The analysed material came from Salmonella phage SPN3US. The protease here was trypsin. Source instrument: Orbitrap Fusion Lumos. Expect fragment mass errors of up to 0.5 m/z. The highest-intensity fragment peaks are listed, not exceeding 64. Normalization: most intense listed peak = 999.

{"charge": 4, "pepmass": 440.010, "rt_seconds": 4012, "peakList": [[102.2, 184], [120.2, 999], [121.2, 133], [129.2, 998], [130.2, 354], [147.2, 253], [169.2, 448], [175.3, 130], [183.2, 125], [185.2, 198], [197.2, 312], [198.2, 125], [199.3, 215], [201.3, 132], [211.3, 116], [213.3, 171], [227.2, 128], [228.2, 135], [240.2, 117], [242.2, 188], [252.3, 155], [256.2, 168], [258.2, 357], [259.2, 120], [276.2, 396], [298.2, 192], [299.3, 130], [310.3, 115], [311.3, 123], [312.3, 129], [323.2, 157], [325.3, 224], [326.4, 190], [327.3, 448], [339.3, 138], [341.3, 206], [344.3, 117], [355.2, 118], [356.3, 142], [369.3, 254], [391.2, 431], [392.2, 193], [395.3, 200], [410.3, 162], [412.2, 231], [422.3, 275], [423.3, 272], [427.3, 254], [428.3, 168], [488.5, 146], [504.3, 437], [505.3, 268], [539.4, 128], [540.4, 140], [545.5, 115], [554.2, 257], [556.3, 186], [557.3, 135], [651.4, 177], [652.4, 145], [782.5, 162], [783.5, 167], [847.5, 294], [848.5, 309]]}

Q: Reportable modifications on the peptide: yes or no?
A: Modifications to report: none.

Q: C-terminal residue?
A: Lysine (K).

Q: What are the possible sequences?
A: KLNAELIKPVFLDEK [confident]

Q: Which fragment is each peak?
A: 120.2 is immonium F | 129.2 is y1-H2O+ | 504.3 is y4+ | 391.2 is y3+ | 276.2 is y2+ | 258.2 is y2-H2O+ | 847.5 is y7+ | 554.2 is b10++ | 427.3 is b4+ | 147.2 is y1+ | 242.2 is b2+ | 556.3 is b5+ | 651.4 is y5+ | 410.3 is b4-NH3+ | 782.5 is b7+ | 488.5 is y8++ | 356.3 is b3+ | 339.3 is b3-NH3+

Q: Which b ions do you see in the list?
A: b2, b3, b4, b5, b7 and b10.